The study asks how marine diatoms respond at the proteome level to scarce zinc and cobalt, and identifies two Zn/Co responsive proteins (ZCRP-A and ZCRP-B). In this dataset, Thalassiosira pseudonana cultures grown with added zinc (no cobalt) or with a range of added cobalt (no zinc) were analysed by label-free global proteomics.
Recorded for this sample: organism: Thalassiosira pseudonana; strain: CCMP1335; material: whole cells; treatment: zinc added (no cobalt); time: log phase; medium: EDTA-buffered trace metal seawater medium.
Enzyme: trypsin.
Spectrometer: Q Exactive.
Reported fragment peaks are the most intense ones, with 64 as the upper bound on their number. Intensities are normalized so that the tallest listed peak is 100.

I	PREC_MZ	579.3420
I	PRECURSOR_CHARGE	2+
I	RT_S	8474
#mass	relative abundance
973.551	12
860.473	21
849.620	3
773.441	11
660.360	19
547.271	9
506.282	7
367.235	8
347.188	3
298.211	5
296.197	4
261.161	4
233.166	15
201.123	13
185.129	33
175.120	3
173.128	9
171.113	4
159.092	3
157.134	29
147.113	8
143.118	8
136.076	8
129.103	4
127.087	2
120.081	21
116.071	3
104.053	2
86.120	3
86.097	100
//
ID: LALSIIEAAEK
Match confidence: almost certain
Close rivals: nothing close
Theoretical neutral mass: 1156.6703 Da
Matched intensity: 76%
Backbone bonds with an ion: 7 of 10
Residues the ladder does not order: L1-A2, E7-A8, A9-E10
Annotation: 86.097 [L/I immonium], 185.129 [b2+], 157.134 [a2+], 860.473 [y8+], 660.360 [y6+], 201.123 [LS internal], 973.551 [y9+], 773.441 [y7+], 547.271 [y5+], 173.128 [LS-CO internal], 147.113 [y1+], 367.235 [b4-H2O+], 298.211 [b3+], 129.103 [y1-H2O+], 347.188 [y3+]